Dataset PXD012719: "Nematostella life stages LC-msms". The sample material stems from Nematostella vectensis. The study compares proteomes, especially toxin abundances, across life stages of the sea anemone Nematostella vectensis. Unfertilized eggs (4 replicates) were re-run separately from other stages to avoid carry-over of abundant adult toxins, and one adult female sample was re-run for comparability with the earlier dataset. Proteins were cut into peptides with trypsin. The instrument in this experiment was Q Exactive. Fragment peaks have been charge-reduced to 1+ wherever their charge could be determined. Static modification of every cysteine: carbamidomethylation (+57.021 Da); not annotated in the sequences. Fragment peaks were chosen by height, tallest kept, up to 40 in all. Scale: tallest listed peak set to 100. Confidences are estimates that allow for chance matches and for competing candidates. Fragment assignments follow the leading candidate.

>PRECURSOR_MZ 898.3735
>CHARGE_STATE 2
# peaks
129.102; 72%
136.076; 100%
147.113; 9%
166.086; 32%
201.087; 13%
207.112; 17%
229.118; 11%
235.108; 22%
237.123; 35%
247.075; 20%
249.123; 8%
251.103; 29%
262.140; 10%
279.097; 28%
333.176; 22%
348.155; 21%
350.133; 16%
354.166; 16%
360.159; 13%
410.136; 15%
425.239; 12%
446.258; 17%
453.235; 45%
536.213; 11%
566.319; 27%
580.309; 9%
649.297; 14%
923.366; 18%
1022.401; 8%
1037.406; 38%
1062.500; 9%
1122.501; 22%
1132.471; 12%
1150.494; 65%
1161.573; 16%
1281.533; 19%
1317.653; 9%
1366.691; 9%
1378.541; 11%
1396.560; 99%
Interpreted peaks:
m/z 136.076: imm. Y
m/z 166.086: y(1)
m/z 207.112: int. YA-CO
m/z 235.108: int. YA
m/z 237.123: y(2)
m/z 247.075: int. MD
m/z 251.103: int. DY-CO
m/z 279.097: int. DY
m/z 350.133: int. DYA
m/z 360.159: int. LMD
m/z 410.136: int. MDY
m/z 923.366: b(8)
m/z 1037.406: b(10)
m/z 1122.501: a(11)
m/z 1150.494: b(11)
m/z 1281.533: b(12)
m/z 1378.541: b(13)-H2O
m/z 1396.560: b(13)
Sequence: KYGNNGCEGGLMDYAF, probability 0.90
Mods: only the fixed ones
Calculated mass: 1794.7342 Da
Mass error: -1.0 ppm
Share of listed intensity explained: 61%
Neutral mass: 1794.732 Da
Termini: one end was not made by the enzyme
Stretches of unproven order: K1-E8